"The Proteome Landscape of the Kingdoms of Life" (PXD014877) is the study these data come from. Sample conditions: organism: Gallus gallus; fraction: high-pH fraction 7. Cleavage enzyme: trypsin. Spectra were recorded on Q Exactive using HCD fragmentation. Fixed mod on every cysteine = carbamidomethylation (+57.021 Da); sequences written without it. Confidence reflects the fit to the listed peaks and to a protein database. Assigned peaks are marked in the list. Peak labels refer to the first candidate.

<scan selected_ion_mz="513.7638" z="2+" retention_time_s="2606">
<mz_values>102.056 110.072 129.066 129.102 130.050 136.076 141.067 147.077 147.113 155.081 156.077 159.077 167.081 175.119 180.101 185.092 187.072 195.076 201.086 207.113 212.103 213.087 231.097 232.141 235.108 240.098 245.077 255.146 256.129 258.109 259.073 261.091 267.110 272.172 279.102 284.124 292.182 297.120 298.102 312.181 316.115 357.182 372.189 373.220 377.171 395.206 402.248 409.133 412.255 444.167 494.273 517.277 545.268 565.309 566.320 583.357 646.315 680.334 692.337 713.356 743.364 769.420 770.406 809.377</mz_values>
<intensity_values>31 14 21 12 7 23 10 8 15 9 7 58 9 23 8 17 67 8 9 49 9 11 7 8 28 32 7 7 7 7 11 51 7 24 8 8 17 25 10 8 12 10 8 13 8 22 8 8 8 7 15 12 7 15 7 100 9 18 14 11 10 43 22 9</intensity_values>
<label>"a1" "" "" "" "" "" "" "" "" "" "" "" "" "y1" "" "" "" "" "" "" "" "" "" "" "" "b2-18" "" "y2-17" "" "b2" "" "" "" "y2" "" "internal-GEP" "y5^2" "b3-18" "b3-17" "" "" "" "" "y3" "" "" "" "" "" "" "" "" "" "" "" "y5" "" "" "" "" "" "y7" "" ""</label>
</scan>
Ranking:
* EQGEPLTPR: 0.98
Mods: none
Molecular formula: C43H71N13O16
Bonds covered: 5 of 8
Protein: Pre-mRNA-splicing factor ATP-dependent RNA helicase PRP16 (DHX38, Q5ZLE8)
Protein positions: 1214-1222